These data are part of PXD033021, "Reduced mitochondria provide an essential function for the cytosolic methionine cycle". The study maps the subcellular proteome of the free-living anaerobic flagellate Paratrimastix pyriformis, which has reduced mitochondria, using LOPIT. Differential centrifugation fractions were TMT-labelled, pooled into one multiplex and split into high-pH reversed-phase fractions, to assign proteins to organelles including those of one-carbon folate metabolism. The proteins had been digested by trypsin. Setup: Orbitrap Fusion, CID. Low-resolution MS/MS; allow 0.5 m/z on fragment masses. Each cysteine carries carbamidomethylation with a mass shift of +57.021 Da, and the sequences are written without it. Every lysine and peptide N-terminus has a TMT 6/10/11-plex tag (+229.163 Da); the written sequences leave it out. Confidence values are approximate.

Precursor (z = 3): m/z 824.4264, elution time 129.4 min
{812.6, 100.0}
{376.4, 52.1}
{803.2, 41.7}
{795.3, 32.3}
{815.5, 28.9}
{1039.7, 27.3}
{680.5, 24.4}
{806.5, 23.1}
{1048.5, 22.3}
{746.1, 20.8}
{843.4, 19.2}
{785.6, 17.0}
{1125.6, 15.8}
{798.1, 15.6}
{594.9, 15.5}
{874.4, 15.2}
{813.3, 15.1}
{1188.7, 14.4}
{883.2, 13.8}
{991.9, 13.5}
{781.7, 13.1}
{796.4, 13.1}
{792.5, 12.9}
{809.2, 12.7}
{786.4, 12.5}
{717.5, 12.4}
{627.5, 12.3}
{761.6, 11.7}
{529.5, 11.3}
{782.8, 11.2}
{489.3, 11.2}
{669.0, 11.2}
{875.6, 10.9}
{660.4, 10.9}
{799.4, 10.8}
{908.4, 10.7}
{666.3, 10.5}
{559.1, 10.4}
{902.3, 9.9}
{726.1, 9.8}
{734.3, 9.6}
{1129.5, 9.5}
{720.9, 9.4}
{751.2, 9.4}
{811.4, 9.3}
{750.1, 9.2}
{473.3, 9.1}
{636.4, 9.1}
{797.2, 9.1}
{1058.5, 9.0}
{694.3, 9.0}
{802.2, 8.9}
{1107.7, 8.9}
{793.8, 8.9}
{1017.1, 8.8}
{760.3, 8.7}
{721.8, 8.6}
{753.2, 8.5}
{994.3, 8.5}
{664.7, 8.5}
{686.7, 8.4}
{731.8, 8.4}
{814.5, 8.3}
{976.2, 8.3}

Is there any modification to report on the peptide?
Yes: oxidation on M17.

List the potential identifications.
SLVMTLGEGASANEMDM[Oxidation]LK, 95%

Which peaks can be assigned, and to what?
- 376.4: y1
- 489.3: y2
- 636.4: y3
- 1125.6: y7
- 799.4: y13++
- 529.5: b3
- 660.4: b4
- 761.6: b5
- 874.4: b6
- 1188.7: b10
- 594.9: b10++
- 795.3: b14++
- 991.9: b17++
- 1048.5: b18++
- 875.6: b6 isotope

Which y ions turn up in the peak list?
y1, y2, y3, y7 and y13.

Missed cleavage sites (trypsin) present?
No site was missed.